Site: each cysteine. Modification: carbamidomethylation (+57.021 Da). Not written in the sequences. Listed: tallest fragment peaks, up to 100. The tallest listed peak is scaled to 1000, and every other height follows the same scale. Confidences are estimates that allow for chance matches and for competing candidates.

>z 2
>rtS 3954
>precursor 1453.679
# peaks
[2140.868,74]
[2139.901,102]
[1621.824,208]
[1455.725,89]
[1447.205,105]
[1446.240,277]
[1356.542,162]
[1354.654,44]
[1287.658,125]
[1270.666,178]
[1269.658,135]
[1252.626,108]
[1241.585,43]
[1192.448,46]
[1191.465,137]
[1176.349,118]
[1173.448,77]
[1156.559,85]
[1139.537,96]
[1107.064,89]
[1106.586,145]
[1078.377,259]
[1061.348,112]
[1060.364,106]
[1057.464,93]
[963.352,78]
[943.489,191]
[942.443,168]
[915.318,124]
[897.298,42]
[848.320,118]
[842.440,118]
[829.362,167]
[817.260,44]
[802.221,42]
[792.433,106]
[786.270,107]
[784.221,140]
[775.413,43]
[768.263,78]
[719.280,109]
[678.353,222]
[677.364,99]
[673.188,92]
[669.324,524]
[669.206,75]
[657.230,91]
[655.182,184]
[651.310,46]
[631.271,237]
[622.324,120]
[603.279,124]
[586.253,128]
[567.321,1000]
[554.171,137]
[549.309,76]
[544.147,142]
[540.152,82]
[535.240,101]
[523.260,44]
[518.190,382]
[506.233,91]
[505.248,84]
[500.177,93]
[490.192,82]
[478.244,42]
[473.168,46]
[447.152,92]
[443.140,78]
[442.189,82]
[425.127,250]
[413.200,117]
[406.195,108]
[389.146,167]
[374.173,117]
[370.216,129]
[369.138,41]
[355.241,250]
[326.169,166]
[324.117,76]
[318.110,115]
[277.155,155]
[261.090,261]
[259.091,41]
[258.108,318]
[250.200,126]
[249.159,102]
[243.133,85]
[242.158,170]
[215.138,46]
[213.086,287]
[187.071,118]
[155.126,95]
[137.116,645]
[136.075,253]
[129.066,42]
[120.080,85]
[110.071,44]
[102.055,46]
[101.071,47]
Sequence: AGEMELK[Label:13C(6)15N(2)]PFNGEDYTCITFQPDLSK[Label:13C(6)15N(2)], 90%
Modified residues: a heavy SILAC label on K7 and a heavy SILAC label on K25; Monoisotopic mass: 2905.3485 Da; Intensity explained: 39%; Bonds covered: 11 of 24; Protein: DNA topoisomerase 2-alpha (TOP2A, P11388); Position in protein: 201-225; Protein's organism: Homo sapiens; Precursor neutral mass: 2905.343 Da; Order not shown by the fragments: A1-G2, K7-I17, F19-Q20, P21-D22
Fragment annotation:
567.321	y5
137.116	y1-18
518.190	b5
258.108	b3
136.075	immonium Y
355.241	y3
631.271	b6
678.353	y6-17
943.489	y8
242.158	y2
389.146	b4
326.169	PDL internal
603.279	a6
842.440	y7
374.173	MEL internal
413.200	PDLS internal
318.110	GEM internal
677.364	y6-18
155.126	y1
500.177	b5-18
447.152	GEME internal
120.080	immonium F
490.192	a5
549.309	y5-18
101.071	a2
102.055	immonium E
129.066	b2

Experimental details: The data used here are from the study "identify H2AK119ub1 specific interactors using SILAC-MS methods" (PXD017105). Source organism: Homo sapiens. The sample: strain: HEK293T; material: nuclear extract pull-down; extract: mononucleosome pull-down, in-gel digest; bait: H2AK119ub1 mononucleosome and unmodified H2A mononucleosome mixed. Peptides were produced with trypsin as the protease. Instrument: Q Exactive; fragmentation: HCD.